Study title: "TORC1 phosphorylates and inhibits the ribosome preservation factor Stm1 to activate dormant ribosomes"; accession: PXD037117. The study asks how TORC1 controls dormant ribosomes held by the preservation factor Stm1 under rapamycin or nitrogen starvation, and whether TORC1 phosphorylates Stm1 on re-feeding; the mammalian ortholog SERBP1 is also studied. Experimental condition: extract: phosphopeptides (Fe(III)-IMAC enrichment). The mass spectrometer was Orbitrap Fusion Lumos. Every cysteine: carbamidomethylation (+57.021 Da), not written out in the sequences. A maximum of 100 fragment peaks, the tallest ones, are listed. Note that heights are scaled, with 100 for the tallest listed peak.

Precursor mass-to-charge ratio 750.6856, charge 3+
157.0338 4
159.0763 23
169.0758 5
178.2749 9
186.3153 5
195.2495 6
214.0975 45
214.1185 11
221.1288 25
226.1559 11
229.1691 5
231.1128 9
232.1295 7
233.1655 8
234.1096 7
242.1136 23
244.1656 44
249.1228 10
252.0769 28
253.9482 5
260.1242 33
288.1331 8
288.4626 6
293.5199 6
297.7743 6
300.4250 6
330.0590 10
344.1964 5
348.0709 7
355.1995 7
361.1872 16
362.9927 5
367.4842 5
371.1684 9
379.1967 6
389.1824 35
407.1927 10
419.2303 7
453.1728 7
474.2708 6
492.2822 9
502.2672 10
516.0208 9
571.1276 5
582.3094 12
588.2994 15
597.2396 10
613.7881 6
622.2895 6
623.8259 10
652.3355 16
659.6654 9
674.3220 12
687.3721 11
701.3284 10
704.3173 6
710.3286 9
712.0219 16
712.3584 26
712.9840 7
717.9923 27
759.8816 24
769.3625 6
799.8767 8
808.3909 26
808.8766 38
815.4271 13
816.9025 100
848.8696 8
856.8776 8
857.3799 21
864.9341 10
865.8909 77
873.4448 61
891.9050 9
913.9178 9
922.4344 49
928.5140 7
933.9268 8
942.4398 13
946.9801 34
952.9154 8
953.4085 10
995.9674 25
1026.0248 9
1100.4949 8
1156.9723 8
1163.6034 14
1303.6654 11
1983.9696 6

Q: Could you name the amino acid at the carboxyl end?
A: Lysine, K.

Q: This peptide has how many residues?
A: Peptide length = 20 residues.

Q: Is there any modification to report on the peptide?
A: Yes, this peptide has phosphorylation on T10.

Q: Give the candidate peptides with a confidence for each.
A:
  TGTFINSQGT[Phospho]GYKQVTNEPK	firm

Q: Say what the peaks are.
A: 244.1656 y2, 588.2994 y5, 687.3721 y6, 815.4271 y7, 1163.6034 y10, 582.3094 y10++, 701.3284 y12++, 808.8766 y14++, 865.8909 y15++, 922.4344 y16++, 995.9674 y17++, 159.0763 b2, 260.1242 b3, 407.1927 b4, 226.1559 y2-H2O, 355.1995 y3-H2O, 623.8259 y11-H3PO4++, 1303.6654 y12-H3PO4, 652.3355 y12-H3PO4++, 759.8816 y14-H3PO4++, 816.9025 y15-H3PO4++, 857.3799 y15-NH3++, 873.4448 y16-H3PO4++, 913.9178 y16-NH3++, 946.9801 y17-H3PO4++, 242.1136 b3-H2O, 389.1824 b4-H2O, 502.2672 b5-H2O, 232.1295 a3, 379.1967 a4, 221.1288 int. TF-CO, 231.1128 int. TF-H2O, 249.1228 int. TF, 419.2303 int. GTFI

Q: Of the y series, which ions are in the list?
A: y2, y5, y6, y7, y10, y12, y14, y15, y16 and y17.